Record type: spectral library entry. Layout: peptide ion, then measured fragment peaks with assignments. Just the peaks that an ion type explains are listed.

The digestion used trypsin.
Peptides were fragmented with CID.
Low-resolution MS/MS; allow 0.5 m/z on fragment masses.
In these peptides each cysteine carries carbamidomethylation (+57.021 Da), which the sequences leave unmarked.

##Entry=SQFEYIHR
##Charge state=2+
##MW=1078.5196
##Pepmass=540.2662
#Ion m/z,abundance,annotation
175.11,13,y1
199.04,4,b2-NH3
216.07,25,b2
312.26,23,y2
363.24,13,b3
588.28,68,y4
589.30,17,y4 13C
655.32,4,b5
699.36,4,y5-H2O
717.38,58,y5
718.34,17,y5 13C
768.45,3,b6
864.44,100,y6
865.42,40,y6 13C
905.42,12,b7
906.41,4,b7 13C
Match probability: 99%

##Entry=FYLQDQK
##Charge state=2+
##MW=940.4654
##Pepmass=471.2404
#Ion m/z,abundance,annotation
136.10,2,imm Y
257.23,2,y2-H2O
258.24,5,y2-NH3
275.28,7,y2
283.21,45,a2
311.25,24,b2
390.34,8,y3
391.41,2,y3 13C
500.31,3,y4-H2O
501.26,3,y4-NH3
518.28,21,y4
519.30,3,y4 13C
552.28,3,b4
614.37,3,y5-NH3
615.42,1,y5-NH3 13C
631.40,100,y5
632.44,23,y5 13C
667.29,12,b5
668.32,4,b5 13C
794.46,9,y6
795.40,4,b6
796.47,1,b6 13C
Match probability: 99%

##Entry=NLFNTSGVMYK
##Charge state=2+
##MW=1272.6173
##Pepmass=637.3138
#Ion m/z,abundance,annotation
200.14,16,a2
228.18,12,b2
310.27,7,y2
357.29,5,b3-H2O
375.31,25,b3
423.29,7,y3-H2O
441.32,23,y3
471.44,5,b4-H2O
472.28,15,b4-NH3
489.30,8,b4
684.43,28,y6
685.54,6,y6 13C
785.49,28,y7
815.59,5,b8-H2O
816.48,8,b8-NH3
899.49,64,y8
900.43,11,y8 13C
1028.57,11,y9-H2O
1029.52,13,y9-NH3
1046.56,100,y9
1047.58,16,y9 13C
Match probability: 99%

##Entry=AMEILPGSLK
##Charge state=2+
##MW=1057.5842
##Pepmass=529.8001
#Ion m/z,abundance,annotation
175.14,16,a2
203.12,17,b2
242.19,9,y2-H2O
260.31,5,y2
332.23,32,b3
355.31,11,y7-H2O++
404.34,6,y4
445.19,37,b4
501.38,11,y5
558.35,42,b5
614.44,87,y6
727.57,74,y7
838.57,6,y8-H2O
856.57,100,y8
857.48,4,y8 13C
Match probability: 99%